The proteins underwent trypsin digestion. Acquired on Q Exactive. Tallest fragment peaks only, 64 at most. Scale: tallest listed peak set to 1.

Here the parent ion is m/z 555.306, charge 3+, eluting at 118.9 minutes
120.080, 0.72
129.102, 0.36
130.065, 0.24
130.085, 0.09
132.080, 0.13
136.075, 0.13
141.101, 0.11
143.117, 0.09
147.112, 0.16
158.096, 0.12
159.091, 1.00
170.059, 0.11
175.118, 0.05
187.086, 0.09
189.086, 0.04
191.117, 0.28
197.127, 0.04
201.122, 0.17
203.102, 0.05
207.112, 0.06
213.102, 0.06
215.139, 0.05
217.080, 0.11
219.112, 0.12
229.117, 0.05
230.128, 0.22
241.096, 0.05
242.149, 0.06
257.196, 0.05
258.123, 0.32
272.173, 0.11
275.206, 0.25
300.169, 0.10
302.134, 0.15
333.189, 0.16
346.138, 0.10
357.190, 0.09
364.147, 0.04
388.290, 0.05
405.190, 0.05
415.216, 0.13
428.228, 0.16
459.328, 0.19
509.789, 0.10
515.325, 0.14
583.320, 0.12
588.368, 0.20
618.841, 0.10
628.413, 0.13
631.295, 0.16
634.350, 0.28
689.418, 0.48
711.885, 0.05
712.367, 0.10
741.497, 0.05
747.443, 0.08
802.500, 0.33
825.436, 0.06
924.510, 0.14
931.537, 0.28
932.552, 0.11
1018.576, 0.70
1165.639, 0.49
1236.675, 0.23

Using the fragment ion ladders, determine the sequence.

Given a precursor m/z of 555.306 and a charge of 3+, the neutral mass equals 1662.896 Da.

The y series is read from the C-terminus and starts from water plus a proton (19.018):
y1 147.112: +128.094 = K
y2 275.206: +128.094 = K
y3 388.290: +113.084 = L/I
y4 459.328: +71.038 = A
y5 588.368: +129.040 = E
y6 689.418: +101.050 = T
y7 802.500: +113.082 = L/I
y8 931.537: +129.037 = E
y9 1018.576: +87.039 = S
y10 1165.639: +147.063 = F
y11 1236.675: +71.036 = A
Last y ion to MH+: 427.23 = a gap of unknown composition

Take a proton (1.007) as the start and read the b series from the N-terminus:
b ion 242.149: +241.142 = tentatively L/I + Q, order unknown
b ion 428.228: +186.079 = W

So far the sequence reads <241.142>WAFSELTEALKK, with masses in place of the unread parts. I and L are not distinguished.

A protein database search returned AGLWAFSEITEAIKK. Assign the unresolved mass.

The gap of 241.142 is AGL, calculated 241.143.
Its calculated mass is 1662.898 Da, and the precursor gives 1662.896.

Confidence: 99%
Fragment matches:
ion	m/z
F immonium	120.080
y1-H2O	129.102
y1-NH3	130.085
y1	147.112
W immonium	159.091
int. SE-CO	189.086
int. AF-CO	191.117
int. IT-H2O	197.127
int. IT	215.139
int. SE	217.080
int. AF	219.112
int. WA-CO	230.128
b3	242.149
y2-H2O	257.196
int. WA	258.123
int. LW-CO	272.173
y2	275.206
int. LW	300.169
int. TEA	302.134
int. FSE-H2O	346.138
int. GLW	357.190
int. FSE	364.147
y3	388.290
int. WAF	405.190
int. ITEA	415.216
b4	428.228
y4	459.328
y9²⁺	509.789
y10²⁺	583.320
y5	588.368
y11²⁺	618.841
y6	689.418
y12²⁺	711.885
y7	802.500
y8	931.537
y9	1018.576
y10	1165.639
y11	1236.675